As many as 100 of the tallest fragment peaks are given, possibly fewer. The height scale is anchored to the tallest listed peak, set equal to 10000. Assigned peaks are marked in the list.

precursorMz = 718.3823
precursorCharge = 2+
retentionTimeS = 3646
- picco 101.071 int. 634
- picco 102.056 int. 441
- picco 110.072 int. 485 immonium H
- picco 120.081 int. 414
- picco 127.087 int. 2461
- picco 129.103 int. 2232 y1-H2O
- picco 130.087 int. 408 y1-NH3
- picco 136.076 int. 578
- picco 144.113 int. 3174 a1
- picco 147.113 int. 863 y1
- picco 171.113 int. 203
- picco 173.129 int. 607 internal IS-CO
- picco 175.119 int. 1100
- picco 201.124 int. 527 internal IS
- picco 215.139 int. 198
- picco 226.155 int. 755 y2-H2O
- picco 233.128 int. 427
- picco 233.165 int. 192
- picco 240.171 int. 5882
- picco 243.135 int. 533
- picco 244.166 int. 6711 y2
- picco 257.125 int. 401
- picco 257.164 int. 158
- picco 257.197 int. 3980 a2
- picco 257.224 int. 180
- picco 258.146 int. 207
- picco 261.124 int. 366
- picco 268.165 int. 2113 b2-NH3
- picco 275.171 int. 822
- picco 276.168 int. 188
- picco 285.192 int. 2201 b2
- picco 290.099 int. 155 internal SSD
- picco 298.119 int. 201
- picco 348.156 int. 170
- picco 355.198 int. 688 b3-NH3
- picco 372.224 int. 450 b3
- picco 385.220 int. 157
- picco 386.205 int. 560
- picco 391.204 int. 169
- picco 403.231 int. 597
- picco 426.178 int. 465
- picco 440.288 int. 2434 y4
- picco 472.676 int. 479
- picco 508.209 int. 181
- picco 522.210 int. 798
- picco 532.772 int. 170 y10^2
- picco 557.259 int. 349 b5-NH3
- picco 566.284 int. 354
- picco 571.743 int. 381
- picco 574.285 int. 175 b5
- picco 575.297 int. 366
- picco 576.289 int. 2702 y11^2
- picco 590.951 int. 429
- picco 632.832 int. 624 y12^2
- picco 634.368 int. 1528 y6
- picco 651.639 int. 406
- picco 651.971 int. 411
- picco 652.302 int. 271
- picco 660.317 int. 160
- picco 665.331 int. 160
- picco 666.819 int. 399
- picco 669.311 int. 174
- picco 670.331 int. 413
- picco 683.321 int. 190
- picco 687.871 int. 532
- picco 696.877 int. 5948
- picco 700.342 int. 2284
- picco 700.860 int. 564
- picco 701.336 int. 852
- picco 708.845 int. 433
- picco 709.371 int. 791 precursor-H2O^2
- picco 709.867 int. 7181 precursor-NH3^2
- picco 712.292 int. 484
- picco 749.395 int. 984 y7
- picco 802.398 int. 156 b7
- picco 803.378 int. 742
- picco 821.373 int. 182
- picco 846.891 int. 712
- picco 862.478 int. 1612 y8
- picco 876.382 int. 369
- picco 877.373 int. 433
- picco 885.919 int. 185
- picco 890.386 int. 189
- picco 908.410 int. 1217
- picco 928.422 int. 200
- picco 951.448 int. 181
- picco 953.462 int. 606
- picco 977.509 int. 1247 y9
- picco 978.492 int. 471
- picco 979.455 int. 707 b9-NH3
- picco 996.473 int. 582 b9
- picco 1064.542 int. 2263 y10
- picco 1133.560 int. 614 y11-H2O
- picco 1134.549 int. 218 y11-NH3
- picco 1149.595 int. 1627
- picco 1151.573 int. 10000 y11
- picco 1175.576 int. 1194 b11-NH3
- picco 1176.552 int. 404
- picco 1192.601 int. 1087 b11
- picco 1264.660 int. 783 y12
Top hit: [Carbamyl]-KISSDLDGHPVPK (prob. 65%); else K[Carbamyl]ISSDLDGHPVPK (prob. 35%)
The doubt is over which residue is modified.
Protein: Transketolase (TKT, P29401)
Position in protein: 102-114
Taxon: Homo sapiens
Measured neutral mass: 1434.750 Da

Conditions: Taxonomy: Homo sapiens. Sample details: material: glioblastoma cell line cells. Fragmentation was carried out by HCD.